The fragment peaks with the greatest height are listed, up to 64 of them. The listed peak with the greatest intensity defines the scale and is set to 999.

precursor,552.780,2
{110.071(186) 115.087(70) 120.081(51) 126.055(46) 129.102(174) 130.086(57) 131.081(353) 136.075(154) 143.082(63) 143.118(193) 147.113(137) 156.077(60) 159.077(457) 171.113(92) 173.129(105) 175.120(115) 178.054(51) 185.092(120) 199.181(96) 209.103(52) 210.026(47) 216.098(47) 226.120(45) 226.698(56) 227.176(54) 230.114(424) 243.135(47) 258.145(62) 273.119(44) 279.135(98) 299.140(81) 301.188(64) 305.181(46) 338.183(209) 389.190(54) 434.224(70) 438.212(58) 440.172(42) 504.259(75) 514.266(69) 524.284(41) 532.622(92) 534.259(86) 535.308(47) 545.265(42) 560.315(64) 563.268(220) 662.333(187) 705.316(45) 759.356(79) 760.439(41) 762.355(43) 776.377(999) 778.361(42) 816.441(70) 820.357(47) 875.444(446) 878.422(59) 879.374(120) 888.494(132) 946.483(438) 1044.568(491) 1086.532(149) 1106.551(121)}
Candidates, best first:
1) SAAVNVEEGTK [99%]
Calculated mass: 1103.5459 Da
Backbone bonds with an ion: 8 of 10
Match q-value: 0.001
Protein: Syntaxin-17 (STX17, P56962)
Protein positions: 209-219
Neutral mass: 1103.545 Da
Cleavage: one end was not made by the enzyme
Order taken from the database: S1-A2, G9-T10
Matched peaks:
{110.071(186)[unknown] 115.087(70)[internal AA-CO] 120.081(51)[unknown] 126.055(46)[unknown] 129.102(174)[y1-H2O+] 130.086(57)[y1-NH3+] 131.081(353)[a2+] 136.075(154)[unknown] 143.082(63)[internal AA] 143.118(193)[internal AV-CO] 147.113(137)[y1+] 156.077(60)[unknown] 159.077(457)[b2+] 171.113(92)[internal AV] 173.129(105)[unknown] 175.120(115)[unknown] 178.054(51)[unknown] 185.092(120)[unknown] 199.181(96)[unknown] 209.103(52)[unknown] 210.026(47)[unknown] 216.098(47)[unknown] 226.120(45)[unknown] 226.698(56)[unknown] 227.176(54)[unknown] 230.114(424)[b3+] 243.135(47)[unknown] 258.145(62)[unknown] 273.119(44)[unknown] 279.135(98)[unknown] 299.140(81)[unknown] 301.188(64)[unknown] 305.181(46)[y3+] 338.183(209)[unknown] 389.190(54)[unknown] 434.224(70)[y4+] 438.212(58)[unknown] 440.172(42)[unknown] 504.259(75)[unknown] 514.266(69)[unknown] 524.284(41)[b6-H2O+] 532.622(92)[unknown] 534.259(86)[unknown] 535.308(47)[unknown] 545.265(42)[unknown] 560.315(64)[unknown] 563.268(220)[y5+] 662.333(187)[y6+] 705.316(45)[unknown] 759.356(79)[y7-NH3+] 760.439(41)[unknown] 762.355(43)[unknown] 776.377(999)[y7+] 778.361(42)[unknown] 816.441(70)[unknown] 820.357(47)[unknown] 875.444(446)[y8+] 878.422(59)[unknown] 879.374(120)[unknown] 888.494(132)[unknown] 946.483(438)[y9+] 1044.568(491)[unknown] 1086.532(149)[unknown] 1106.551(121)[unknown]}

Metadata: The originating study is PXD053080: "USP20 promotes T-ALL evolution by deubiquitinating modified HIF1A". Taxon: Homo sapiens. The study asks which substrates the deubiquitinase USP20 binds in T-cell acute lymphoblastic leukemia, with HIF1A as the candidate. Conditions of this sample: material: cell lysate immunoprecipitate; genotype: USP20-Flag overexpression; treatment: control IgG pull-down. The protein sample was treated with trypsin for digestion. The instrument was Orbitrap Exploris 480. Charge deconvolution was applied to those fragments whose charge was readable.